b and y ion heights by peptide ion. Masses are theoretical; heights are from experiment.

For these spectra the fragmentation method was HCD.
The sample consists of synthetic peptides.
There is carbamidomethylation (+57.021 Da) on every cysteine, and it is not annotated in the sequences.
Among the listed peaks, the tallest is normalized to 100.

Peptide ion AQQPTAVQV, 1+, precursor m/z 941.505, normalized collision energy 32
200.103 | 44 (b2),
246.145 | 21 (y2),
328.162 | 57 (b3),
345.213 | 9 (y3),
416.250 | 4 (y4),
425.214 | 3 (b4),
517.298 | 2 (y5),
526.262 | 6 (b5),
597.299 | 42 (b6),
614.351 | 100 (y6),
696.367 | 41 (b7),
742.409 | 8 (y7),
824.426 | 8 (b8)

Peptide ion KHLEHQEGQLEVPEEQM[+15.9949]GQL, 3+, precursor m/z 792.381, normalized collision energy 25
132.102 | 2 (y1),
260.160 | 4 (y2),
266.161 | 2 (b2),
317.182 | 4 (y3),
387.206 | 2 (b6++),
451.728 | 3 (b7++),
464.217 | 5 (y4),
480.238 | 2 (b8++),
508.288 | 2 (b4),
544.268 | 18 (b9++),
592.276 | 4 (y5),
600.810 | 20 (b10++),
645.347 | 2 (b5),
665.331 | 71 (b11++),
714.865 | 100 (b12++),
721.319 | 1 (y6),
763.392 | 2 (b13++),
773.405 | 1 (b6),
827.913 | 10 (b14++),
892.434 | 13 (b15++),
902.448 | 2 (b7),
947.414 | 34 (y8),
956.463 | 18 (b16++),
1029.981 | 12 (b17++),
1046.482 | 4 (y9),
1058.492 | 10 (b18++),
1087.528 | 2 (b9),
1122.521 | 3 (b19++),
1124.021 | 1 (y19++),
1329.655 | 2 (b11),
1428.723 | 5 (b12)

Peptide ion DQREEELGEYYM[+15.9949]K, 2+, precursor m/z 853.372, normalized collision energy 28
147.113 | 15 (y1),
244.093 | 6 (b2),
294.148 | 31 (y2),
400.194 | 2 (b3),
457.212 | 17 (y3),
479.217 | 2 (b8++),
543.739 | 10 (b9++),
620.275 | 14 (y4),
625.270 | 9 (b10++),
658.279 | 8 (b5),
706.802 | 2 (b11++),
787.322 | 34 (b6),
795.859 | 100 (y12++),
806.339 | 8 (y6),
900.406 | 19 (b7),
919.423 | 5 (y7),
957.427 | 10 (b8),
1048.466 | 2 (y8),
1086.470 | 54 (b9),
1249.533 | 44 (b10),
1412.596 | 38 (b11),
1559.632 | 5 (b12)